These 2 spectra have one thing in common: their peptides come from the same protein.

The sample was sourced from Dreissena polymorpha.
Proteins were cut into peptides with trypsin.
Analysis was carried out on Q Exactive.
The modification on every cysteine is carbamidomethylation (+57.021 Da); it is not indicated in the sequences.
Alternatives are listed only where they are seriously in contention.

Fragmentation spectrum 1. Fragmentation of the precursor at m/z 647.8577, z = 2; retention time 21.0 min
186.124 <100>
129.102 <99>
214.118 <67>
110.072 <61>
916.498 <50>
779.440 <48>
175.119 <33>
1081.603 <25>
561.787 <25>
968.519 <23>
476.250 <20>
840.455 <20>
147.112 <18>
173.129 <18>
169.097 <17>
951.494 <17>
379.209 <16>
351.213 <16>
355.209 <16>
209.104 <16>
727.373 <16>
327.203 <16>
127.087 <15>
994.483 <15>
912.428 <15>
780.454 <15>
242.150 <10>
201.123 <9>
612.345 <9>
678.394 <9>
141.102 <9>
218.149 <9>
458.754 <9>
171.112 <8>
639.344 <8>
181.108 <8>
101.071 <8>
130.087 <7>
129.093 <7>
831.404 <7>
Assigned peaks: 101.071 = imm. Q, 110.072 = imm. H, 129.102 = y1-H2O, 130.087 = y1-NH3, 147.112 = y1, 181.108 = int(HA-CO), 186.124 = a2, 201.123 = y2-NH3, 209.104 = int(HA), 214.118 = b2, 218.149 = y2, 242.150 = int(IQ), 327.203 = b3, 355.209 = y3, 476.250 = y8-NH3++, 612.345 = y5, 639.344 = parent-NH3++, 727.373 = y6, 840.455 = y7, 951.494 = y8-NH3, 968.519 = y8, 1081.603 = y9
Proposed peptide: NVIQLDKEHAK
Conf.: high, 99%

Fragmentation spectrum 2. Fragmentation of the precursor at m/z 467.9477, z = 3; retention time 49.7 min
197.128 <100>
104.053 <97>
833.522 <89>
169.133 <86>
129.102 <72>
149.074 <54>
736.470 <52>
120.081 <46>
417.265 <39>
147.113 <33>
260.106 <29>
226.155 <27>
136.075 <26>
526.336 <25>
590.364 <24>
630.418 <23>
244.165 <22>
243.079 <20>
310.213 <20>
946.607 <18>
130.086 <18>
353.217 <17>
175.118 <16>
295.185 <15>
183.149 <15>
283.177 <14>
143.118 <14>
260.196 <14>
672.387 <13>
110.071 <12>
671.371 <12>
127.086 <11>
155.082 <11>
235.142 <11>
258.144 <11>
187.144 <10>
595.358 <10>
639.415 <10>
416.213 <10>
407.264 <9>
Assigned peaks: 104.053 = imm. M, 129.102 = y1-H2O, 130.086 = y1-NH3, 147.113 = y1, 226.155 = y2-H2O, 243.079 = b2-NH3, 244.165 = y2, 260.106 = b2, 283.177 = int(GPK), 310.213 = int(PVL), 407.264 = int(PVLP), 417.265 = y8++, 526.336 = y5, 590.364 = int(PPLGPK), 639.415 = y6, 736.470 = y7, 833.522 = y8, 946.607 = y9
Proposed peptide: MQPVLPPLGPKPK
Conf.: high, 99%

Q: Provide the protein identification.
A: IMD domain-containing protein (DPMN_177217, A0A9D4EBR3).

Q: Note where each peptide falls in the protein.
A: NVIQLDKEHAK (94-104), MQPVLPPLGPKPK (447-459).

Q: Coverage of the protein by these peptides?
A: They cover 3% of the protein, 24 of its 886 residues.